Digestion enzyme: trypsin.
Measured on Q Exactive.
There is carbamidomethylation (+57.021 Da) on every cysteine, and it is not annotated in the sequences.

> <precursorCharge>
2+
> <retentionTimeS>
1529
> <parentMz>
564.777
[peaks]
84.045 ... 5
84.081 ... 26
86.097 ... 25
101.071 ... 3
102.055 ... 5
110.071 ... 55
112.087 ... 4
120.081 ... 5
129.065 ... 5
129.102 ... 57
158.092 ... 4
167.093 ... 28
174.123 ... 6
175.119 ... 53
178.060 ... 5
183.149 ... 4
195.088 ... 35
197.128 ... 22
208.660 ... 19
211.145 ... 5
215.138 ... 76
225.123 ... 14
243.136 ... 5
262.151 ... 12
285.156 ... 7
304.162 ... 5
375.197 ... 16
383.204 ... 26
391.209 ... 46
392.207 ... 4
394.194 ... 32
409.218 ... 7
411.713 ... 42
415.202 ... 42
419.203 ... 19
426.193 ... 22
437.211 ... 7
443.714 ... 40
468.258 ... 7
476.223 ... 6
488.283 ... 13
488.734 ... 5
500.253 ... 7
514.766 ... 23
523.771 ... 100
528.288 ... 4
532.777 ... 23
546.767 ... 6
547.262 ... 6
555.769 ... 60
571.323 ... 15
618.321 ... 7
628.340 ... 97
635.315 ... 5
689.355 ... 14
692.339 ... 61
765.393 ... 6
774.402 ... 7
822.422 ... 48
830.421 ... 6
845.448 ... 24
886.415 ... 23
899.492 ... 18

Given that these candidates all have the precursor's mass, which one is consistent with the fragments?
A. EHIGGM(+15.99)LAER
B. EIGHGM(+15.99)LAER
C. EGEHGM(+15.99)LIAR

(B)

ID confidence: secure, 99%
Peak assignments: 175.12 is y1; 304.16 is y2; 375.20 is y3; 488.28 is y4; 635.32 is y5; 692.34 is y6; 415.20 is y7(2+); 886.42 is y8; 443.71 is y8(2+); 500.25 is y9(2+); 243.14 is b2; 437.21 is b4; 158.09 is y1-NH3; 571.32 is y5-CH4SO; 628.34 is y6-CH4SO; 383.20 is y7-CH4SO(2+); 822.42 is y8-CH4SO; 411.71 is y8-CH4SO(2+); 468.26 is y9-CH4SO(2+); 225.12 is b2-H2O; 419.20 is b4-H2O; 476.22 is b5-H2O; 102.06 is a1; 215.14 is a2; 409.22 is a4; 532.78 is parent-CH4SO(2+); 555.77 is parent-H2O(2+); 84.05 is Imm-E-H2O; 86.10 is Imm-L/I; 110.07 is Imm-H; 112.09 is Imm-R-NH3